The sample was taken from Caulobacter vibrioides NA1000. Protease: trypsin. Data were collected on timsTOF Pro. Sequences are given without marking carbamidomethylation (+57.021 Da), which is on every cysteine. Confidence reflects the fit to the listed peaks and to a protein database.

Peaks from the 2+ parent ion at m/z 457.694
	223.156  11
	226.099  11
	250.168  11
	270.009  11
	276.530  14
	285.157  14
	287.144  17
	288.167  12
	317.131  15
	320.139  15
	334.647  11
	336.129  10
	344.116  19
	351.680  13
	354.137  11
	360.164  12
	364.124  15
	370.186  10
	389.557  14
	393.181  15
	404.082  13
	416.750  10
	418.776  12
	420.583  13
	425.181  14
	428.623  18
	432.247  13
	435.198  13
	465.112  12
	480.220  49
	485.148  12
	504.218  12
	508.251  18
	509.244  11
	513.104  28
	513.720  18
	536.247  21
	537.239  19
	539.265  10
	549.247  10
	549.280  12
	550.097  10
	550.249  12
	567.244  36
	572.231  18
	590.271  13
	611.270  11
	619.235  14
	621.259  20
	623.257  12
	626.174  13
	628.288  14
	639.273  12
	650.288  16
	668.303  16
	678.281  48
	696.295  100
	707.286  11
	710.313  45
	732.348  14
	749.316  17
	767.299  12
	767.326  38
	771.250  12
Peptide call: GGDIHSEAE [almost certain]
Mods: none
Monoisotopic mass: 913.3777 Da
Explained intensity: 28%
Bonds covered: 4 of 8
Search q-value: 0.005
Source protein: Carboxypeptidase G2 (CCNA_01677, A0A0H3C8N3)
Taxon: Caulobacter vibrioides
Precursor neutral mass: 913.373 Da
Termini: one end was not made by the enzyme
Peak identities:
	223.156  11 [none]
	226.099  11 [none]
	250.168  11 [none]
	270.009  11 [none]
	276.530  14 [none]
	285.157  14 [none]
	287.144  17 [none]
	288.167  12 [none]
	317.131  15 [none]
	320.139  15 [none]
	334.647  11 [none]
	336.129  10 [none]
	344.116  19 [none]
	351.680  13 [none]
	354.137  11 [none]
	360.164  12 [none]
	364.124  15 [none]
	370.186  10 [none]
	389.557  14 [none]
	393.181  15 [none]
	404.082  13 [none]
	416.750  10 [none]
	418.776  12 [none]
	420.583  13 [none]
	425.181  14 [int. HSEA]
	428.623  18 [none]
	432.247  13 [none]
	435.198  13 [none]
	465.112  12 [none]
	480.220  49 [b5]
	485.148  12 [none]
	504.218  12 [none]
	508.251  18 [none]
	509.244  11 [none]
	513.104  28 [none]
	513.720  18 [none]
	536.247  21 [none]
	537.239  19 [none]
	539.265  10 [none]
	549.247  10 [b6-H2O]
	549.280  12 [none]
	550.097  10 [none]
	550.249  12 [none]
	567.244  36 [none]
	572.231  18 [y5]
	590.271  13 [none]
	611.270  11 [none]
	619.235  14 [none]
	621.259  20 [none]
	623.257  12 [none]
	626.174  13 [none]
	628.288  14 [none]
	639.273  12 [none]
	650.288  16 [none]
	668.303  16 [a7]
	678.281  48 [b7-H2O]
	696.295  100 [b7]
	707.286  11 [none]
	710.313  45 [none]
	732.348  14 [none]
	749.316  17 [b8-H2O]
	767.299  12 [none]
	767.326  38 [b8]
	771.250  12 [none]